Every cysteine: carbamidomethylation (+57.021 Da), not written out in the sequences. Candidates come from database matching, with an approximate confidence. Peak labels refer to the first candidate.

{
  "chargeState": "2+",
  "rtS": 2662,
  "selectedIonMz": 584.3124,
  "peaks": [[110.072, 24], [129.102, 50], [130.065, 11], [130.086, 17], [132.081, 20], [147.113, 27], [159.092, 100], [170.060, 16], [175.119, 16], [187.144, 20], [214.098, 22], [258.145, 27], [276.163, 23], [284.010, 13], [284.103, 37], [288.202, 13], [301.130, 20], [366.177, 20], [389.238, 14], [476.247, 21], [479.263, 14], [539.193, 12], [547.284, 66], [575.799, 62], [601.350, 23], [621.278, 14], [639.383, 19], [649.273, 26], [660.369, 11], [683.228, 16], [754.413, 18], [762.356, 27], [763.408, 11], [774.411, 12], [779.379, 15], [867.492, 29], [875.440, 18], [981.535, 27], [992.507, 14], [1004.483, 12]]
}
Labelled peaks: {"immonium H": 110.07, "y1-H2O": 129.10, "y1-NH3": 130.09, "y1": 147.11, "immonium W": 159.09, "y2-H2O": 258.15, "b2-NH3": 284.10, "b2": 301.13, "int. LDH": 366.18, "y3": 389.24, "int. LDHI": 479.26, "precursor-NH3 2+": 575.80, "y5": 639.38, "b5-NH3": 649.27, "y6": 754.41, "b6-NH3": 762.36, "b6": 779.38, "y7": 867.49, "b7-NH3": 875.44, "y8": 981.54, "b8-NH3": 1004.48}
Ranking:
#1 WNLDHIIEK (prob. 0.99)
Mods: none
Formula: C54H82N14O15
Calculated mass: 1166.6084 Da
Precursor error: +1.6 ppm
Protein: DNA fragmentation factor subunit beta (DFFB, O76075)
Measured neutral mass: 1166.610 Da
Residues the ladder does not order: H5-I6, I7-E8

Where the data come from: The sample is from Homo sapiens. Fragmentation = HCD.